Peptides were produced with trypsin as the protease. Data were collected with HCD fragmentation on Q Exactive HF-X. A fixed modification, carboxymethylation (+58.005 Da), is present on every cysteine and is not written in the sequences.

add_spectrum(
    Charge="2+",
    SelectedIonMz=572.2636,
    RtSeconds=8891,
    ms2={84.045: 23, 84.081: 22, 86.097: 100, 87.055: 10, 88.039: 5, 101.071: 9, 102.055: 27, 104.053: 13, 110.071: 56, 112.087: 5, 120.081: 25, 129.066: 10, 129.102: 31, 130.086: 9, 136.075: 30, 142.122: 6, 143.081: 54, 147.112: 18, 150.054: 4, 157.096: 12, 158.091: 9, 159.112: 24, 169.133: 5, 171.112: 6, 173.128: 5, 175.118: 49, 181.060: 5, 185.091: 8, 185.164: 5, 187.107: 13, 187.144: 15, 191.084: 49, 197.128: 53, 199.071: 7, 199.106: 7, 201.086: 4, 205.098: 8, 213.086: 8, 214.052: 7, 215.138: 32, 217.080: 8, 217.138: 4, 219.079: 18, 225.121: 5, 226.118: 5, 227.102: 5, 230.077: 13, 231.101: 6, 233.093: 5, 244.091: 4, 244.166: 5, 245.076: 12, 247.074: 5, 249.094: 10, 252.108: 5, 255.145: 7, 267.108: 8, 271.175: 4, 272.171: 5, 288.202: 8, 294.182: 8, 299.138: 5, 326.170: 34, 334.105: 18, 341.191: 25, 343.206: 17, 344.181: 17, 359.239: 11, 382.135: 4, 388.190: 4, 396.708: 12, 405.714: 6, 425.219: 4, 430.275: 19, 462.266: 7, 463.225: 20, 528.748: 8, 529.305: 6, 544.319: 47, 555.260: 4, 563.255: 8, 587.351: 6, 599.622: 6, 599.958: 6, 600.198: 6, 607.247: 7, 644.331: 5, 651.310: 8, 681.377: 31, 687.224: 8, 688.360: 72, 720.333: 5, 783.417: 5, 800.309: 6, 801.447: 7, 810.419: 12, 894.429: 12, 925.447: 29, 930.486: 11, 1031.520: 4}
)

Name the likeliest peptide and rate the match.
1. SMDEHNAALR, probability 0.99

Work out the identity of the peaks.
imm(E-H2O) = 84.045; imm(L/I) = 86.097; imm(N) = 87.055; imm(D) = 88.039; imm(E) = 102.055; imm(M) = 104.053; imm(H) = 110.071; imm(R-NH3) = 112.087; y1-NH3 = 158.091; y1 = 175.118; a2 = 191.084; b2 = 219.079; y2-NH3 = 271.175; y2 = 288.202; b3 = 334.105; y6++ = 341.191; y3 = 359.239; int(DEH) = 382.135; y7-H2O++ = 396.708; y7++ = 405.714; y4 = 430.275; y8++ = 463.225; y9++ = 528.748; y5 = 544.319; p-H2O++ = 563.255; y6 = 681.377; y7 = 810.419; y8 = 925.447

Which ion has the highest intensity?
m/z 86.097 is assigned as imm(L/I), that is, the immonium ion of leucine or isoleucine.

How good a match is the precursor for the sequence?
The mass error is -1.1 ppm, as the calculated m/z is 572.2642.

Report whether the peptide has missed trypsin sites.
None present.